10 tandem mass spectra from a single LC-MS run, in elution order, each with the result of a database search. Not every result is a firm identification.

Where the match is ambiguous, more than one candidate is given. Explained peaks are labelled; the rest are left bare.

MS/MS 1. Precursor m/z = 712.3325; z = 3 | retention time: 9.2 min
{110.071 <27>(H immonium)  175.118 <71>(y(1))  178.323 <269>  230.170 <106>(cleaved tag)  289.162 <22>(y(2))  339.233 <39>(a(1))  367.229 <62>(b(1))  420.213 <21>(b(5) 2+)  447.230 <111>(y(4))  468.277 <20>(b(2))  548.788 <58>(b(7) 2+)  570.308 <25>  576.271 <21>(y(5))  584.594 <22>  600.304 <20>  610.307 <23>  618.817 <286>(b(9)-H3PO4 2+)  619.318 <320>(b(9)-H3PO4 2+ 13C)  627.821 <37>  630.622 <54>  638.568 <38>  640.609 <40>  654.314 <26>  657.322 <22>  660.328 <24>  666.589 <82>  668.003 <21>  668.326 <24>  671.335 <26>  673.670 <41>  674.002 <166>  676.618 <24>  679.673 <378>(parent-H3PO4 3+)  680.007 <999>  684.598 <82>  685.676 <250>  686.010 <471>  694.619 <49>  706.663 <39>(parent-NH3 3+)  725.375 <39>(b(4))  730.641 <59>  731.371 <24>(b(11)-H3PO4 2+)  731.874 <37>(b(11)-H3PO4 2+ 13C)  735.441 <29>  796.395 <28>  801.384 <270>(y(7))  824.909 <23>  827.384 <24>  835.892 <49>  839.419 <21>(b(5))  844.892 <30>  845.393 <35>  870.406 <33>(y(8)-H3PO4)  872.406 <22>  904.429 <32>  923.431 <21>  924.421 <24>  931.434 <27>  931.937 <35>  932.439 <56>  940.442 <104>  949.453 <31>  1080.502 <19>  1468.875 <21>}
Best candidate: [+229.1629]-HTQENTRAS[+79.9663]PQEGTNR
Probability correct: 99%
Close rivals: none found
Molecular formula: C79[13C]4H137N29[15N]O34P
Mass error: +0.1 ppm
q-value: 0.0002
Source protein: Histone-lysine N-methyltransferase EHMT1 (Ehmt1, Q5DW34)
Location: 73-88
Stretches of unproven order: Q3-E4, T6-R7, A8-S9, P10-Q11, G13-T14

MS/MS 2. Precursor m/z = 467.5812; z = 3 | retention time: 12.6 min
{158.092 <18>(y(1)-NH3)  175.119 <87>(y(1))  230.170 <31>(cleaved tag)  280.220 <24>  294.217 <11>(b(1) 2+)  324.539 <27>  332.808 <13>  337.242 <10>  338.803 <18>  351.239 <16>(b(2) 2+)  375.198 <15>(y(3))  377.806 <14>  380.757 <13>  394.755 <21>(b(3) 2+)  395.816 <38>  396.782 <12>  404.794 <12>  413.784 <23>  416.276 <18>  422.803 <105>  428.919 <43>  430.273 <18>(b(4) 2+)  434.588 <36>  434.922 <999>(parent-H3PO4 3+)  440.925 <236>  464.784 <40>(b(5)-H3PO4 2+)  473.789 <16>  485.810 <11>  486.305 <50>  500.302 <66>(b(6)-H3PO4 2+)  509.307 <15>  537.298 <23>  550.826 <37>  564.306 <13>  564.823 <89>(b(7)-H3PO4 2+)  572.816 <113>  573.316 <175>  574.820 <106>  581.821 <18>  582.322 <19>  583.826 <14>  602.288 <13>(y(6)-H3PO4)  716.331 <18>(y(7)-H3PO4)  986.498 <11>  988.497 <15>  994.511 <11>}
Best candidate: [+229.1629]-K[+229.1629]NSAS[+79.9663]AER
Probability correct: 99%
Close rivals: none found
Molecular formula: C49[13C]8H100N15[15N]2O21P
Mass error: -0.6 ppm
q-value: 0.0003
Source protein: RNA-binding protein 15 (Rbm15, Q0VBL3)
Location: 721-728
Stretches of unproven order: A6-E7

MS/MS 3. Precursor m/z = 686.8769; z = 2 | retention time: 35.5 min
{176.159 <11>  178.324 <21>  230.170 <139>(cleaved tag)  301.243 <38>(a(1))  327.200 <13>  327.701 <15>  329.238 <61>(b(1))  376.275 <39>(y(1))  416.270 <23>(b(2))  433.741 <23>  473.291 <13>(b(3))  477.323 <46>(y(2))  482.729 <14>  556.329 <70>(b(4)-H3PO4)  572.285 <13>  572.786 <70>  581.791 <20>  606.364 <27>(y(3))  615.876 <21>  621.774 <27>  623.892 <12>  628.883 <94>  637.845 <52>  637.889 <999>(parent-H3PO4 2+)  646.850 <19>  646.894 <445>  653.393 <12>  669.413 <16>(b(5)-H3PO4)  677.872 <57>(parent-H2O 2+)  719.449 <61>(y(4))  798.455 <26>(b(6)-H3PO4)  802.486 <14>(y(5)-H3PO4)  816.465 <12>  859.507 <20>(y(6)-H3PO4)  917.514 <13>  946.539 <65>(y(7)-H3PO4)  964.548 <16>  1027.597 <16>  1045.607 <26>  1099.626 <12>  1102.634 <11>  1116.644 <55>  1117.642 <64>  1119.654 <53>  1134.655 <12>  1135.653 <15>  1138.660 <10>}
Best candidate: [+229.1629]-VSGT[+79.9663]LETK[+229.1629]
Probability correct: 99%
Close rivals: none found
Molecular formula: C51[13C]8H104N11[15N]2O21P
Mass error: -1.7 ppm
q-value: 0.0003
Source protein: Non-selective voltage-gated ion channel VDAC2 (Vdac2, Q60930)
Location: 66-73
Stretches of unproven order: none

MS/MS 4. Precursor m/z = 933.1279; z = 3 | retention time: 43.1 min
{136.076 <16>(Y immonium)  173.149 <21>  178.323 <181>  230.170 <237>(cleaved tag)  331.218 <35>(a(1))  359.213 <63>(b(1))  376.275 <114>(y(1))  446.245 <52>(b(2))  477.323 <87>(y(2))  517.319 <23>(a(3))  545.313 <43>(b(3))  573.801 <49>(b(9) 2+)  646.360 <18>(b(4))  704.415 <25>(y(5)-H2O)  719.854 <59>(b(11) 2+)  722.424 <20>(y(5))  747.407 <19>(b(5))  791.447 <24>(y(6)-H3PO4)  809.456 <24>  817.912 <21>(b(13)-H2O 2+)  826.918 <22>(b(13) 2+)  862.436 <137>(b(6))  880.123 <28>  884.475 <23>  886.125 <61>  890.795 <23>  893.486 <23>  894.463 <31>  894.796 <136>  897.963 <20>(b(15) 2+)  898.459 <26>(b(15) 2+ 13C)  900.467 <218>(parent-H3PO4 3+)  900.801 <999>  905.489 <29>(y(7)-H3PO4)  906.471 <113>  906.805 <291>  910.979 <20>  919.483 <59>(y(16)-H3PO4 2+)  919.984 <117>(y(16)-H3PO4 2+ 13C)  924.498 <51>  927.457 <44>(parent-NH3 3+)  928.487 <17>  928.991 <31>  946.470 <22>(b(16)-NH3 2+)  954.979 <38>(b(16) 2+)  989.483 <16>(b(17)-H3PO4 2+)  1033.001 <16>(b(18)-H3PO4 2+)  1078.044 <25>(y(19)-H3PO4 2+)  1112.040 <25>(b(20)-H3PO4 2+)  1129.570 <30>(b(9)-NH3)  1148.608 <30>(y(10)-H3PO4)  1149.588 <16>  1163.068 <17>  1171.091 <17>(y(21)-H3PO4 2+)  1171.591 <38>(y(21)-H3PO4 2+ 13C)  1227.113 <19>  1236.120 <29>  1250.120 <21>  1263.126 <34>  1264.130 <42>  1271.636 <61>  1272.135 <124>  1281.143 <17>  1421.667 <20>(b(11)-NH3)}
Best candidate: [+229.1629]-ESVTTDAGRYEITAANS[+79.9663]SGTTK[+229.1629]
Probability correct: 85%
Close rivals: [+229.1629]-ESVTTDAGRYEIT[+79.9663]AANSSGTTK[+229.1629], probability 10%
Localization is not certain.
Molecular formula: C108[13C]8H192N29[15N]2O46P
Mass error: +1.2 ppm
Source protein: Titin (Ttn, A2ASS6)
Location: 28327-28348
Stretches of unproven order: A7-R9, Y10-E11, I12-T13, S18-T20

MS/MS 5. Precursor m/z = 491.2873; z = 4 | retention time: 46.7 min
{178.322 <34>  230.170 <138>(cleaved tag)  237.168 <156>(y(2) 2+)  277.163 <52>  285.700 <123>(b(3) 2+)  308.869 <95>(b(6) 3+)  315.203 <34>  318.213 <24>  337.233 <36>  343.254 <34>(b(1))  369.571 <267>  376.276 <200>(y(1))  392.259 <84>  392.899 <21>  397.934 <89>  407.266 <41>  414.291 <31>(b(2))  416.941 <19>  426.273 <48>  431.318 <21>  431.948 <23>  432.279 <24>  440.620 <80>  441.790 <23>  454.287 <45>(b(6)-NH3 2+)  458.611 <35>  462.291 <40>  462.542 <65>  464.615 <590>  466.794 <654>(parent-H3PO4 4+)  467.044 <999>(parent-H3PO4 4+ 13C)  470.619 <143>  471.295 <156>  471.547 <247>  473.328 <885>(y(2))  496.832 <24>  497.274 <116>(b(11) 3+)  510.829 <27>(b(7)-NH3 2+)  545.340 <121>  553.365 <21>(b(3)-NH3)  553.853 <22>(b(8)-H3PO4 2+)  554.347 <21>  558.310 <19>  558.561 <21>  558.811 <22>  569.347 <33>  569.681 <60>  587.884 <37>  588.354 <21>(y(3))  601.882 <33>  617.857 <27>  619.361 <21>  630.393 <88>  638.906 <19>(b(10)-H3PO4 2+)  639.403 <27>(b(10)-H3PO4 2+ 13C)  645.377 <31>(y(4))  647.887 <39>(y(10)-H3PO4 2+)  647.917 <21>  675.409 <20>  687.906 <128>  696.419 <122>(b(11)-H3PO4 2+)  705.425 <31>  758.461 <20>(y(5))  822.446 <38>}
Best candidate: [+229.1629]-LARPTRLS[+79.9663]LGDPK[+229.1629]
Probability correct: 70%
Close rivals: [+229.1629]-LARPT[+79.9663]RLSLGDPK[+229.1629], probability 30%
Localization is not certain.
Source protein: Insulin receptor substrate 1 (Irs1, P35569)
Location: 850-862

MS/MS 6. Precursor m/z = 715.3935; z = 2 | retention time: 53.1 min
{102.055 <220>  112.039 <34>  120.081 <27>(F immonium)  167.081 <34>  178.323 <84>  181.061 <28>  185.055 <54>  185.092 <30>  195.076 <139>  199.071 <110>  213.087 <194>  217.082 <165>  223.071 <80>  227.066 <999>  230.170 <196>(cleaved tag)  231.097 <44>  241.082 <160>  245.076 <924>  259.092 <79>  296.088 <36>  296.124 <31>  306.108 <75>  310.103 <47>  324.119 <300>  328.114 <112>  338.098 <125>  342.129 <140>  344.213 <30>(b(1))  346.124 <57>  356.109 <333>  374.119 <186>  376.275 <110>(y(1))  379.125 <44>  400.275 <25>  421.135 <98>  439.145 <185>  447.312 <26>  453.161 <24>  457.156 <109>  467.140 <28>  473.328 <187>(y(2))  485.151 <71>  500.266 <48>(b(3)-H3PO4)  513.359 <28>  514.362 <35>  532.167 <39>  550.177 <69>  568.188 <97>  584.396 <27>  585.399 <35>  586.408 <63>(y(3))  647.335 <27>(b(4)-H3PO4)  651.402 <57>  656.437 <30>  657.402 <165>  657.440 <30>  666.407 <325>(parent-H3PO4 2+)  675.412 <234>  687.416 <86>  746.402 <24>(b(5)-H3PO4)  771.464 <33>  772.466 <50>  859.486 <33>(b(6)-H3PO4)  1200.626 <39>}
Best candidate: [+229.1629]-NSS[+79.9663]FVLPK[+229.1629]
Probability correct: 50%
Close rivals: [+229.1629]-NS[+79.9663]SFVLPK[+229.1629], probability 40%
Localization is not certain.
Source protein: Ras and Rab interactor 2 (Rin2, Q9D684)
Location: 493-500

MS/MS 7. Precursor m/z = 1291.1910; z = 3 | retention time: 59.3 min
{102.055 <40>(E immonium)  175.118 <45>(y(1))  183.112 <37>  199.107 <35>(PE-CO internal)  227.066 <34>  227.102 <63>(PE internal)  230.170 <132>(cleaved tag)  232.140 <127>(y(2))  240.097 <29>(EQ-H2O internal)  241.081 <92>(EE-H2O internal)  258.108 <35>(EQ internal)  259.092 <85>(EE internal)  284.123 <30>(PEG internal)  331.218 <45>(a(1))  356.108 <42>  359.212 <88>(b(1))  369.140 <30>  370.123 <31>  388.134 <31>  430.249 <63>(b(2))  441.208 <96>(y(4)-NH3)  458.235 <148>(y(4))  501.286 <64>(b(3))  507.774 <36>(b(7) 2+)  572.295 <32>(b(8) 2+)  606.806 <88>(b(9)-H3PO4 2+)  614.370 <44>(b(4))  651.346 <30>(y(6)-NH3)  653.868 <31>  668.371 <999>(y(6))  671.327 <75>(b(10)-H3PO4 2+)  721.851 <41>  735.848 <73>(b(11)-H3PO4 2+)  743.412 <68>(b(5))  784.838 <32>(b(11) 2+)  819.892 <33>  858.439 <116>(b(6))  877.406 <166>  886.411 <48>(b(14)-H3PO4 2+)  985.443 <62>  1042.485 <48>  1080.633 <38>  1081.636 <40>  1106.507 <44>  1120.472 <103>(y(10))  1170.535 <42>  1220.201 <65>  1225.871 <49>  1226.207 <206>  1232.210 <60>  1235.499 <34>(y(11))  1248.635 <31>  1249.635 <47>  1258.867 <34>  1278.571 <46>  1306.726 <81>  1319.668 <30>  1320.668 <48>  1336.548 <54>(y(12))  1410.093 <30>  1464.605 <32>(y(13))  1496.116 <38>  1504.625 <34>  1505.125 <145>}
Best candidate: [+229.1629]-EAALEDRES[+79.9663]EEVSDS[+79.9663]ELEQTDSC[+45.9877]TDPLPEGR
Probability correct: 90%
Close rivals: [+229.1629]-EAALEDRES[+79.9663]EEVS[+79.9663]DSELEQTDSC[+45.9877]TDPLPEGR, probability 5%
Localization is not certain.
Molecular formula: C146[13C]4H242N39[15N]O71P2S2
Mass error: -1.7 ppm
Source protein: Poly(A)-specific ribonuclease PARN (Parn, Q8VDG3)
Location: 561-591
Stretches of unproven order: S9-E11, V12-E18, S22-D25, P26-L27, P28-E29

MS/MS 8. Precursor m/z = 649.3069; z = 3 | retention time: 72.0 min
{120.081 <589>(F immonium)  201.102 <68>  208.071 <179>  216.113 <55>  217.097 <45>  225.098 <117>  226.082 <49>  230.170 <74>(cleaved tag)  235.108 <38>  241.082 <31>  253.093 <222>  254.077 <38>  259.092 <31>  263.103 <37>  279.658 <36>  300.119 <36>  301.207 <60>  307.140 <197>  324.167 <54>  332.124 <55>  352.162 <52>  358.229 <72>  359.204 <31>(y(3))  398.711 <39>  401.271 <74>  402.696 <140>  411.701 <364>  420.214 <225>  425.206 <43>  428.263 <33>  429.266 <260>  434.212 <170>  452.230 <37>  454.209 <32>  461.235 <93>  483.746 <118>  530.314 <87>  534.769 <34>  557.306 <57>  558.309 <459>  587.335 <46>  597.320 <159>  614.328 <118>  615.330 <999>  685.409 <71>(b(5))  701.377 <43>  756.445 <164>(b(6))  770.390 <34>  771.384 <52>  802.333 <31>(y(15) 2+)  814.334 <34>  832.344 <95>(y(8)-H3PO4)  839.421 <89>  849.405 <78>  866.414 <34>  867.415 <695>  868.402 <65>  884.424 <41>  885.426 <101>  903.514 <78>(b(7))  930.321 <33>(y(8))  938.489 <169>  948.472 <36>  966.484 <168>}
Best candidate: [+229.1629]-LSSPAAFLPAC[+45.9877]SS[+79.9663]PSR
Probability correct: 65%
Close rivals: [+229.1629]-LSSPAAFLPAC[+45.9877]S[+79.9663]SPSR, probability 25%; something unlisted, probability 10%
Localization is not certain.
Source protein: C2 domain-containing protein 5 (C2cd5, Q7TPS5)
Location: 248-263

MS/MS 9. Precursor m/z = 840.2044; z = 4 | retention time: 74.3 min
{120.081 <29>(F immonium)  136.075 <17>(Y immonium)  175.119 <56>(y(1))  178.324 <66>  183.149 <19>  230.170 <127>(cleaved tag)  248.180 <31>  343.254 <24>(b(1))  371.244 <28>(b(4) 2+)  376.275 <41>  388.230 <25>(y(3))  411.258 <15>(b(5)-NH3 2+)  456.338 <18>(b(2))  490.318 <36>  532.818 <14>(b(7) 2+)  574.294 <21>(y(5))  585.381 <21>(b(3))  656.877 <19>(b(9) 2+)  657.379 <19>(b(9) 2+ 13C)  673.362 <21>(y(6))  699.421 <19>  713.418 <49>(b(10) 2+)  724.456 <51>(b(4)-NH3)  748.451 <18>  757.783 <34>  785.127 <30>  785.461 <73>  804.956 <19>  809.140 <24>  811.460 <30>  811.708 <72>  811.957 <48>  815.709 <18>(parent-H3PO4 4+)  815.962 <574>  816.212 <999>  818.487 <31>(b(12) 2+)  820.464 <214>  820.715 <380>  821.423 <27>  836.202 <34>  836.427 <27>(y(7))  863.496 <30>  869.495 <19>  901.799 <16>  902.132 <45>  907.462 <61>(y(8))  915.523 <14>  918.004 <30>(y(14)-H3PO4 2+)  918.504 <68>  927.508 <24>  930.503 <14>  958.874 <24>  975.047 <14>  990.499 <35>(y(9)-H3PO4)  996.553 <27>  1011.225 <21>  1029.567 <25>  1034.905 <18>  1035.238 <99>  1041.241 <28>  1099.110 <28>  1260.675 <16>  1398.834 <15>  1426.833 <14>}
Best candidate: [+229.1629]-LLERPPEFTLPLYNK[+229.1629]T[+79.9663]AYVGENVR
Probability correct: 75%
Close rivals: [+229.1629]-LLERPPEFTLPLY[+79.9663]NK[+229.1629]TAYVGENVR, probability 20%
Localization is not certain.
Source protein: Titin (Ttn, A2ASS6)
Location: 33473-33496

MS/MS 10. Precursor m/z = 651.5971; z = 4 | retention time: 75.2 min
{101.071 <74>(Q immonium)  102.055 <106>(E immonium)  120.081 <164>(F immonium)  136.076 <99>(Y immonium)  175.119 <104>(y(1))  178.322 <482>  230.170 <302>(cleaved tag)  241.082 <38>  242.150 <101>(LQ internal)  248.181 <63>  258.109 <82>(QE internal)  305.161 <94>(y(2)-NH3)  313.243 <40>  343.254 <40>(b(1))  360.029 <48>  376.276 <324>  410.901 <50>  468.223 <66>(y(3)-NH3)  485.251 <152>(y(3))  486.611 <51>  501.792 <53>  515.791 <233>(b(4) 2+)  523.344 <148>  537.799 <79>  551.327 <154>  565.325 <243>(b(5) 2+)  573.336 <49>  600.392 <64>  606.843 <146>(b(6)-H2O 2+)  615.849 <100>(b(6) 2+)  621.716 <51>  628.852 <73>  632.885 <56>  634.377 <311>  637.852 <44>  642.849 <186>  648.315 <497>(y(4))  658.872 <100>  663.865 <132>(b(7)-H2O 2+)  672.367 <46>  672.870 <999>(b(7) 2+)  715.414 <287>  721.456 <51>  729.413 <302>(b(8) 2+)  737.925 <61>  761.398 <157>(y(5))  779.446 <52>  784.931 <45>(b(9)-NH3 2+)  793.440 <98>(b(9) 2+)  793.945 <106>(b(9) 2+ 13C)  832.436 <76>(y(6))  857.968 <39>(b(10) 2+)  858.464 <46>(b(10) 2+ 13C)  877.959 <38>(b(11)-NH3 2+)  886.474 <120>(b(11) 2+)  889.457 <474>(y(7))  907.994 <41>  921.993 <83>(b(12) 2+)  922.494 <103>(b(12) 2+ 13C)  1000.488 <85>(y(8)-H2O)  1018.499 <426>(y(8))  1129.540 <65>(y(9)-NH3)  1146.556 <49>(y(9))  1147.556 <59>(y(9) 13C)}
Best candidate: [+229.1629]-LSY[+79.9663]K[+229.1629]VTNLQEGAIYYFR
Probability correct: 98%
Close rivals: none found
Molecular formula: C113[13C]8H186N25[15N]2O34P
Mass error: -0.4 ppm
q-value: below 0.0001
Source protein: Titin (Ttn, A2ASS6)
Location: 28123-28139
Stretches of unproven order: S2-K4, Y15-F16

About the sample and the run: Sample organism: Mus musculus. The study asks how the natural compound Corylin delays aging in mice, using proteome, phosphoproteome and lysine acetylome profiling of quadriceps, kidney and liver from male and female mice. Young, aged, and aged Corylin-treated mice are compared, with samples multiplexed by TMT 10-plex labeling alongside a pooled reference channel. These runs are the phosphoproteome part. The sample: strain: C57BL/6J; material: quadriceps muscle; extract: TiO2 phosphopeptide enrichment (acetyl-lysine flow-through); sex: female; mixed groups: young, aged, aged + Corylin, pooled reference. Protein digestion was performed with trypsin. Mass spectrometer used: Orbitrap Fusion Lumos.